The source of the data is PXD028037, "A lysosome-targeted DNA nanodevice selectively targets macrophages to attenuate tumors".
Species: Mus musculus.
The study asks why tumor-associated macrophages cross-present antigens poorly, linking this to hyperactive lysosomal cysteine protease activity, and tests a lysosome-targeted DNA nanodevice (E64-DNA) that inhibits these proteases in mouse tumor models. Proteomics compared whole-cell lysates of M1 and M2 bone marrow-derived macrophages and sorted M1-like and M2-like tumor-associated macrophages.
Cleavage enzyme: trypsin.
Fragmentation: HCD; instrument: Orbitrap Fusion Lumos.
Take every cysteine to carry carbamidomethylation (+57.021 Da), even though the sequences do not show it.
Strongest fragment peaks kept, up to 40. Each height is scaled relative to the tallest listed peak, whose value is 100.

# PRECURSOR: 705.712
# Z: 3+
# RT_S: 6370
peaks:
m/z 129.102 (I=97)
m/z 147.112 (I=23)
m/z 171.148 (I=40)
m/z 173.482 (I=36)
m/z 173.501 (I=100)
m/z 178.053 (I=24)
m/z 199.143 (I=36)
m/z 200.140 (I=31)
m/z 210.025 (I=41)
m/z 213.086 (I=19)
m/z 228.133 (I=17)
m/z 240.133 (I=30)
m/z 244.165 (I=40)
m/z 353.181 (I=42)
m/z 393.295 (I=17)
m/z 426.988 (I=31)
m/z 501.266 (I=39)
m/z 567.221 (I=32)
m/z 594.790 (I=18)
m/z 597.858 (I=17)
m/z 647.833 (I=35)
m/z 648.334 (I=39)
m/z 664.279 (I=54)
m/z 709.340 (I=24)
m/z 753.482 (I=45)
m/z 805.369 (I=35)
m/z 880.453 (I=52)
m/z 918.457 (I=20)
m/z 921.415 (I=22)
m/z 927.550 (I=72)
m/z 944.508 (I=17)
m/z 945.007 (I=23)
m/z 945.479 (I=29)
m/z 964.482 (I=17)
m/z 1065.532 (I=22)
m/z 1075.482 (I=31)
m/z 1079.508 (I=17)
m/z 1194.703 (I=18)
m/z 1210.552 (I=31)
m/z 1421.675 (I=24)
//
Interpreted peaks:
129.10 y1-H2O
927.55 y9
664.28 internal PPPCPD
753.48 y7
244.17 y2
567.22 internal PPCPD
1075.48 b10
240.13 b2-H2O
709.34 b6
147.11 y1
921.42 b8
594.79 b11^2
1194.70 y12
597.86 y12^2
Candidate: KEPPPCPDPGISSPSIVLPK
ID confidence: highly likely
Runners-up: nothing close
Modifications: only the fixed ones
Molecular formula: C95H155N23O29S
Cleavages seen: 7 of 19
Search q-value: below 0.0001
Observed mass: 2114.114 Da
Order not shown by the fragments: K1-C6, P7-D8, P9-G10, P14-L18